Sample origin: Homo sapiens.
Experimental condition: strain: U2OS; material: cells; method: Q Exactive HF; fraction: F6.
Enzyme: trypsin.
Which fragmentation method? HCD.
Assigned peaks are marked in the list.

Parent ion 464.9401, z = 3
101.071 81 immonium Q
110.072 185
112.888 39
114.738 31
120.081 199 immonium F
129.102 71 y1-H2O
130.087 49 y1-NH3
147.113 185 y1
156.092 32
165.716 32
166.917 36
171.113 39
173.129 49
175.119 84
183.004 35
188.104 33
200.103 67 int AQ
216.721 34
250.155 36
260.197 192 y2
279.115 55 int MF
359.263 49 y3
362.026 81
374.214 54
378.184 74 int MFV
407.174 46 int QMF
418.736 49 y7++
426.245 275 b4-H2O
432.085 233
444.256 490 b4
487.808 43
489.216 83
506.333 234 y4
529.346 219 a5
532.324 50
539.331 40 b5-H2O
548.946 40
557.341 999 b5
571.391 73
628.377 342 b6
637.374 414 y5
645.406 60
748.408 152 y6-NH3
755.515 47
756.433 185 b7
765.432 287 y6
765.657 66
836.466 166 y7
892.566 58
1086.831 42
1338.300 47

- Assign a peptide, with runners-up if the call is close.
  RSISLAQMFVIK
P(correct): 0.99

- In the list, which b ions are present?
  b4, b5, b6 and b7.

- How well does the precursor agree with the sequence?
  Taking 464.9392 as the calculated m/z, the error equals +1.8 ppm.

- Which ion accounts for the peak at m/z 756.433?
  m/z 756.433, ion b7, the first 7 residues (RSISLAQ), charge 1+.